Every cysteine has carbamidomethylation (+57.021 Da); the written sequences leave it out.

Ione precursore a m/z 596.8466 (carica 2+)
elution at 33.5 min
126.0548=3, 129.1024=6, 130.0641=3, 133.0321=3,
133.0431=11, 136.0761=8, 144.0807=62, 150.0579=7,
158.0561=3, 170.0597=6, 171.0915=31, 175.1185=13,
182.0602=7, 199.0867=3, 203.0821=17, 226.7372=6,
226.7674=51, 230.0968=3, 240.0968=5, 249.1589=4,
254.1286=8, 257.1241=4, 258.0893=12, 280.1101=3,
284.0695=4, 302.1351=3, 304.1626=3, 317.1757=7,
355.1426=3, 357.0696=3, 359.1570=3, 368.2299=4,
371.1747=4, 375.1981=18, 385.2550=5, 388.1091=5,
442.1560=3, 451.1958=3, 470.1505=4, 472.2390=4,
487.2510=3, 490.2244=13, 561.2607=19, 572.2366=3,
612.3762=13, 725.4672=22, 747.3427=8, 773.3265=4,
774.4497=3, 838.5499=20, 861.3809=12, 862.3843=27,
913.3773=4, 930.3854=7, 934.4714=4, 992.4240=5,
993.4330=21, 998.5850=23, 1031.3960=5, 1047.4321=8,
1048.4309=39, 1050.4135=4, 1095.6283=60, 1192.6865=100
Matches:
- PPCILNIPLR (99%)
Modified residues: only the fixed ones; Chemical formula: C54H93N15O13S; Backbone bonds with an ion: 7 of 9; Measured neutral mass: 1191.679 Da; Order taken from the database: N6-I7, P8-L9
What each peak is:
mz,ion
133.0431,C(cam) immonium
175.1185,y1+
355.1426,b3+
368.2299,y3-NH3+
371.1747,internal-PCI
385.2550,y3+
612.3762,y5+
725.4672,y6+
838.5499,y7+
998.5850,y8+
1095.6283,y9+
1192.6865,precursor+

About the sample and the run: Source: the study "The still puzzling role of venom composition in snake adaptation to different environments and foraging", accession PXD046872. Conditions of this sample: material: venom (pooled per species); extract: in-solution tryptic digest (FASP); setting: wild-caught, Amazon rainforest. Peptides were generated by digestion with trypsin. Measured on Orbitrap Exploris 480.